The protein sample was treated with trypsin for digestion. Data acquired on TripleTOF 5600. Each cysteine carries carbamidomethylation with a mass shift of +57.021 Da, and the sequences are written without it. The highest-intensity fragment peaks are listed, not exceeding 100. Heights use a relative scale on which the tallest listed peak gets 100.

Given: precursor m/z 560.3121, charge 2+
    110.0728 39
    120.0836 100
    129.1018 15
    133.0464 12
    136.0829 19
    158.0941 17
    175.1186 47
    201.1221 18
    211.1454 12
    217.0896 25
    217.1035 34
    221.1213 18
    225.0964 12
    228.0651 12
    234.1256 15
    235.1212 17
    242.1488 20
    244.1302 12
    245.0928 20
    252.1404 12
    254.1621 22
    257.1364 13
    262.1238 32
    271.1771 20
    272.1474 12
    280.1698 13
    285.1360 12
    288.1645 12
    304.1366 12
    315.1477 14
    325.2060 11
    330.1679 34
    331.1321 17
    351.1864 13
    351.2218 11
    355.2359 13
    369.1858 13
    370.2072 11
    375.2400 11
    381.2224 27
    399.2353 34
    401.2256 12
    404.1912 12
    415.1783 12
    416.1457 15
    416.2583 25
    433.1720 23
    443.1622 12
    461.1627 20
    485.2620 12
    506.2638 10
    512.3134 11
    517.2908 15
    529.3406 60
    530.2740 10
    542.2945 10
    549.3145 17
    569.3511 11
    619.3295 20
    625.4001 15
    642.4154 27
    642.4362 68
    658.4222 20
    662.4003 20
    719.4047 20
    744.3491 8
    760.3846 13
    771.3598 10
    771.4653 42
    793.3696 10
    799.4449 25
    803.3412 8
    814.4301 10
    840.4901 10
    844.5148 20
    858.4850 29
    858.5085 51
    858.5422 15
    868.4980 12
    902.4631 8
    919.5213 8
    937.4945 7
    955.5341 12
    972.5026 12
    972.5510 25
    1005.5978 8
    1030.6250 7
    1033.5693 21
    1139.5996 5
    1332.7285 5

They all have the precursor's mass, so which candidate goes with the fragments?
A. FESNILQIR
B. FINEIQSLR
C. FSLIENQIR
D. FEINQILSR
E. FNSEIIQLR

FNSEIIQLR, labeled E.

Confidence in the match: near certain, 99%
What each peak is: y1 +R (175.12), y3 +QL (416.26), y4 +I (529.34), y5 +I (642.44), y6 +E (771.47), y7 +S (858.51), y8 +N (972.55), b2 +FN (262.12), y1-NH3 (158.09), y2-NH3 (271.18), y3-NH3 (399.24), y4-NH3 (512.31), y5-NH3 (625.40), y7-H2O (840.49), y8-NH3 (955.53), b2-NH3 (245.09), b4-NH3 (461.16), a2 (234.13), int(SEI) (330.17), int(IIQ) (355.24), F immonium (120.08)